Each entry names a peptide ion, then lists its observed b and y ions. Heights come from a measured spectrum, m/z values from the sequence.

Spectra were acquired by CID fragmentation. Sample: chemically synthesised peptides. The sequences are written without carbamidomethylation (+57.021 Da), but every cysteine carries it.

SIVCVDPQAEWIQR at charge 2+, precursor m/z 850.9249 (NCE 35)
300.19 3 b3
303.18 8 y2
416.26 13 y3
460.22 9 b4
514.27 3 y8^2
559.29 13 b5
571.78 2 y9^2
602.34 34 y4
674.32 29 b6
701.33 38 y11^2
731.38 18 y5
750.87 41 y12^2
802.42 13 y6
807.41 3 y13^2
899.43 8 b8
930.48 3 y7
970.47 11 b9
1027.53 100 y8
1099.51 23 b10
1142.56 99 y9
1241.63 25 y10
1285.59 11 b11
1398.67 11 b12
1401.66 16 y11
1500.73 2 y12
1526.73 7 b13

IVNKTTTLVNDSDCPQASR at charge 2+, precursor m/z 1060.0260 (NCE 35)
327.20 4 b3
455.30 7 b4
461.25 1 y4
485.80 10 b9^2
518.21 6 y9^2
542.82 1 b10^2
556.35 12 b5
558.30 26 y5
600.34 1 b11^2
624.77 1 y11^2
643.85 3 b12^2
657.39 4 b6
701.36 3 b13^2
718.33 100 y6
758.44 15 b7
782.36 2 y14^2
829.91 2 b15^2
832.88 4 y15^2
833.36 11 y7
871.52 20 b8
896.93 6 y16^2
920.39 54 y8
929.45 3 b17^2
953.95 83 y17^2
970.59 34 b9
972.97 4 b18^2
1003.48 4 y18^2
1035.42 15 y9
1084.64 2 b10
1149.46 78 y10
1199.66 35 b11
1248.53 64 y11
1286.70 2 b12
1361.61 27 y12
1401.72 49 b13
1462.66 22 y13
1561.75 10 b14
1563.71 38 y14
1664.75 27 y15
1786.86 3 b16
1857.90 2 b17
1944.93 3 b18

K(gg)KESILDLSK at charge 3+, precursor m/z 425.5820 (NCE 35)
147.11 2 y1
234.14 3 y2
250.65 3 b3^2
288.17 40 y5^2
294.16 5 b4^2
344.72 6 y6^2
347.23 13 y3
350.70 65 b5^2
371.24 3 b2
388.23 15 y7^2
407.25 75 b6^2
462.26 60 y4
464.76 10 b7^2
500.28 9 b3
516.80 2 y9^2
521.30 5 b8^2
564.82 7 b9^2
575.34 100 y5
587.31 8 b4
688.42 3 y6
700.40 23 b5
775.46 2 y7
813.48 1 b6

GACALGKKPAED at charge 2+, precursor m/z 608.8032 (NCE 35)
263.09 8 y2
289.10 40 b3
334.12 3 y3
360.13 32 b4
372.70 3 y7^2
393.72 2 b8^2
429.24 8 y8^2
431.18 60 y4
442.24 2 b9^2
464.76 18 y9^2
473.22 54 b5
530.24 18 b6
542.28 50 b11^2
544.77 66 y10^2
559.27 43 y5
580.29 6 y11^2
658.33 5 b7
687.37 17 y6
744.39 100 y7
786.43 39 b8
857.47 59 y8
928.51 20 y9
954.52 9 b10